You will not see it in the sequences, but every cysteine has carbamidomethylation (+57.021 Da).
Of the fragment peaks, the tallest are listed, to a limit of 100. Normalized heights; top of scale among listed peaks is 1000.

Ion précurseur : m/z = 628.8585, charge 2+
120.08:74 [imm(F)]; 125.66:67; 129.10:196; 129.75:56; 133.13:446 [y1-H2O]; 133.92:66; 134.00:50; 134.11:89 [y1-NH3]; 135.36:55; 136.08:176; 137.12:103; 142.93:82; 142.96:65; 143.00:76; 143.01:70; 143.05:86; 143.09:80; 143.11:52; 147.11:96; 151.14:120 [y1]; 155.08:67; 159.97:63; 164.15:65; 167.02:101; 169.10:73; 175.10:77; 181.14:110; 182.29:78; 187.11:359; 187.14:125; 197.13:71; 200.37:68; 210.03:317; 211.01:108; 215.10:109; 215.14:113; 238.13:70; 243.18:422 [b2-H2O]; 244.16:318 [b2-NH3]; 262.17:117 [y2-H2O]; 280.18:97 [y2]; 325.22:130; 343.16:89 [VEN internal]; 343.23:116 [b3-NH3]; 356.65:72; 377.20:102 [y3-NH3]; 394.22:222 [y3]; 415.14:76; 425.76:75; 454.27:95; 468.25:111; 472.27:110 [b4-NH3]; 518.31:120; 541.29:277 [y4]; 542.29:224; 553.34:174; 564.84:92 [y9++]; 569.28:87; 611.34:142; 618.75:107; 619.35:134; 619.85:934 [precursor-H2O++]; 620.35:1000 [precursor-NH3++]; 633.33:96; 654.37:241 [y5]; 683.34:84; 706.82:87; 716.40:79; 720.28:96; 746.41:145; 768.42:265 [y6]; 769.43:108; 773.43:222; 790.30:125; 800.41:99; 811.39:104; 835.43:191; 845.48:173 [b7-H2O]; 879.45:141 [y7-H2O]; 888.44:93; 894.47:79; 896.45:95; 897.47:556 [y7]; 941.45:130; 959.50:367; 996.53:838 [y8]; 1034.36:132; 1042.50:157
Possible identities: {"QK[+4.0251]VENLFNEK[+4.0251]": "firm, 99%"}
Calculated monoisotopic mass: 1255.7012 Da; Mass error: +1.0 ppm; Matched intensity: 48%; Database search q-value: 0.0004; Protein match: General transcription factor II-I (GTF2I, P78347); Location: 735-744; Species: Homo sapiens; Neutral mass: 1255.702 Da; Residues whose order the peaks leave open: none

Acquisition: Organism: Homo sapiens. Experimental condition: strain: HEK293T; material: cells; extract: FLAG pull-down of PP7-tagged RNA. Digested with trypsin. The peptide ions were fragmented by HCD; the mass spectrometer was Orbitrap Fusion.